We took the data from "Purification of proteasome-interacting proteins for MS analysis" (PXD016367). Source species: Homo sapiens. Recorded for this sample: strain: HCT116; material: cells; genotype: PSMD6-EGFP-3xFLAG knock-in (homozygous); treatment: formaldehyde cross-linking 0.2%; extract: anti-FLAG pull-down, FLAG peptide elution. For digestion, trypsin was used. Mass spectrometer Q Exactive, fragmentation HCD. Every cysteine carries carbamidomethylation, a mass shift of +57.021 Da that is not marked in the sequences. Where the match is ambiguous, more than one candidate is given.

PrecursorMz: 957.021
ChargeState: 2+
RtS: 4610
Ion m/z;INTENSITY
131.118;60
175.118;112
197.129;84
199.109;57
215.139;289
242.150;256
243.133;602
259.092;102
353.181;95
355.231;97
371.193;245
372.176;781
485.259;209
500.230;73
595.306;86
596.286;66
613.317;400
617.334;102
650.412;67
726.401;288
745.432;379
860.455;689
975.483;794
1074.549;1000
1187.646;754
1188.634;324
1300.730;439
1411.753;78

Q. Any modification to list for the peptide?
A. Yes. Reportable: deamidation on N9.

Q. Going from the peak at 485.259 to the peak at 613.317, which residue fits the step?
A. gap=128.058; residue=glutamine (Q); residue mass=128.059

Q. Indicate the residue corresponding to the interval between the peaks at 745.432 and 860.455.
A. A difference of 115.023 is observed; it matches aspartate (D), residue mass 115.027.

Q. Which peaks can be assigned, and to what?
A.
* 175.118 = y1 +R
* 617.334 = y5
* 745.432 = y6 +K
* 860.455 = y7 +D
* 975.483 = y8 +N[+0.9840]
* 1074.549 = y9 +V
* 1300.730 = y11 +LI
* 243.133 = b2 +IE
* 372.176 = b3 +E
* 485.259 = b4 +L
* 613.317 = b5 +Q
* 726.401 = b6 +L
* 1411.753 = y12-NH3
* 595.306 = b5-H2O
* 596.286 = b5-NH3
* 215.139 = a2
* 242.150 = LQ internal
* 259.092 = EE internal
* 353.181 = ELQ-H2O internal
* 355.231 = LQL internal
* 371.193 = ELQ internal
* 500.230 = EELQ internal

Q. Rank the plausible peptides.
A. {"IEELQLIVN[+0.9840]DKSQNLR": "99%"}